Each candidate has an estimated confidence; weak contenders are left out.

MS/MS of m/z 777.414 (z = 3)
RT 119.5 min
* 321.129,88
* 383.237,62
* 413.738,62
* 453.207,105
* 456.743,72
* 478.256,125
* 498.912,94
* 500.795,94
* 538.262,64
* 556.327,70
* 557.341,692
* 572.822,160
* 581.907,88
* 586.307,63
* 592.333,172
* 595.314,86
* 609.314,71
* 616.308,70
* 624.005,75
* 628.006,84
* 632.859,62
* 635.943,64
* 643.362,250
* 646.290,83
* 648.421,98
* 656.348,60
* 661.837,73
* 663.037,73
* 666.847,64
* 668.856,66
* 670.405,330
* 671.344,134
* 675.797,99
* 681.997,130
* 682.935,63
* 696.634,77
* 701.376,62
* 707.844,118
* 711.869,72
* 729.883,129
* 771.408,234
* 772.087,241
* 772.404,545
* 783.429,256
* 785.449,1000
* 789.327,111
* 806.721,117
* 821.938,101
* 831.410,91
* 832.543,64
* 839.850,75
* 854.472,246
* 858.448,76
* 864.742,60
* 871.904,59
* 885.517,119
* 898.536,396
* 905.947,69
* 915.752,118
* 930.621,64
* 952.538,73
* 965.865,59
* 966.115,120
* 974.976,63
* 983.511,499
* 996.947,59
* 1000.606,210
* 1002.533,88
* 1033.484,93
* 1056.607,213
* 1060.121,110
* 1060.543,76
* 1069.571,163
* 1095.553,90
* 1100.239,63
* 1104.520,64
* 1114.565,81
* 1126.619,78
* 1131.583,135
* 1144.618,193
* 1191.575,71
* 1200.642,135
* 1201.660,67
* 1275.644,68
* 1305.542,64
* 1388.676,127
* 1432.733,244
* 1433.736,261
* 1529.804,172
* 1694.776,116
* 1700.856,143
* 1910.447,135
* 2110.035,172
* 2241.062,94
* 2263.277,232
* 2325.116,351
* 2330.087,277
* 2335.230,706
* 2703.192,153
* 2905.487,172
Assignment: AAREELLAEFGSGTLDLPALTR [90%]
Molecular formula: C102H168N28O34
Calculated monoisotopic mass: 2329.2278 Da
Matched intensity: 33%
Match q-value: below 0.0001
Protein match: Epiplakin (EPPK1, P58107)
Species: Homo sapiens
Identified fragments: 557.341: y5 | 785.449: y7 +DL | 898.536: y8 +L | 1056.607: y10 +GT | 1200.642: y12 +GS | 783.429: b7 | 854.472: b8 +A | 983.511: b9 +E | 1432.733: b14 | 1126.619: y11-NH3 | 729.883: y14-H2O++ | 1529.804: y15-H2O | 821.938: y16-H2O++ | 707.844: b14-H2O++ | 1069.571: b21-H2O++ | 771.408: precursor-H2O+++ | 1433.736: b14 isotope

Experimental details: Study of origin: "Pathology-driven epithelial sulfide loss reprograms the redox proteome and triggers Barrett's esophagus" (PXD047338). The specimen is from Homo sapiens. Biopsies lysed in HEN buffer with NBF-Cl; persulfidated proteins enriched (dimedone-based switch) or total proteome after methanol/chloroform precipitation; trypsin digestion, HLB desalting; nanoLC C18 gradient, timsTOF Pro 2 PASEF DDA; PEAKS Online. Digestion was done with trypsin. Acquisition was done on timsTOF Pro 2.